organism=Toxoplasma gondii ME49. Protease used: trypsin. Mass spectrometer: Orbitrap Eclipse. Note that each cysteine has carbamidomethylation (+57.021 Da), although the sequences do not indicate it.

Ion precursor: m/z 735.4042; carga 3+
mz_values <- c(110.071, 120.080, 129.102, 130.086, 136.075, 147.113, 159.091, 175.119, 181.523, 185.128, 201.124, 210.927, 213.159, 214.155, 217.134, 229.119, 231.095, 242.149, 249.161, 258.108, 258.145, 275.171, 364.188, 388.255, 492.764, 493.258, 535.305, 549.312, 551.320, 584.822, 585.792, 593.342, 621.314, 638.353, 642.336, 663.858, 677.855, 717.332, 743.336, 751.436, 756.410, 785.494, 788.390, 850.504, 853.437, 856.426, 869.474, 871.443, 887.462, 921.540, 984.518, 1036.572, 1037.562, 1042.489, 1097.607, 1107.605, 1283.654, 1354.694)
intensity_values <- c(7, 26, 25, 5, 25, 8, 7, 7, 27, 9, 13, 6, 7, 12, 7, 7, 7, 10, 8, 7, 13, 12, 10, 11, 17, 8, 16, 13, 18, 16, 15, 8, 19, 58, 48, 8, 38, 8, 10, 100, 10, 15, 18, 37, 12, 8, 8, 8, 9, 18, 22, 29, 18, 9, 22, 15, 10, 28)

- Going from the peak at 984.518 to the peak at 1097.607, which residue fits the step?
  The residue mass of leucine or isoleucine (L/I) is 113.084, which matches the gap of 113.089.

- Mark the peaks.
  110.071 H immonium, 129.102 y1-H2O, 130.086 y1-NH3, 136.075 Y immonium, 147.113 y1, 185.128 LA internal, 201.124 IS internal, 213.159 VI internal, 214.155 LQ-CO internal, 229.119 LD internal, 242.149 LQ internal, 258.108 ADA internal, 258.145 y2-NH3, 275.171 y2, 364.188 ISY internal, 388.255 y3, 492.764 b8++, 549.312 b9++, 551.320 y4, 584.822 b10++, 593.342 b5, 638.353 y5, 642.336 b11++, 677.855 b12++, 751.436 y6, 756.410 b6, 850.504 y7, 921.540 y8, 984.518 b8, 1036.572 y9, 1037.562 y18-NH3++, 1097.607 b9, 1107.605 y10, 1283.654 b11, 1354.694 b12

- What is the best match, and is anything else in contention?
  1) LKDVHYLDLADAVISYLQK (confidence 99%)

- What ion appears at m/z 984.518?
  The peak at m/z 984.518 is b8: the first 8 residues (LKDVHYLD), charge 1+.

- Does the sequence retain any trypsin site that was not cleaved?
  No cut occurred after K2, so the count is 1.

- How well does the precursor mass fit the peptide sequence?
  Theory gives m/z 735.4036; the error is then +0.9 ppm.

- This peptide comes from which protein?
  Transmembrane protein (TGME49_267590, S8F244), residues 311 to 329.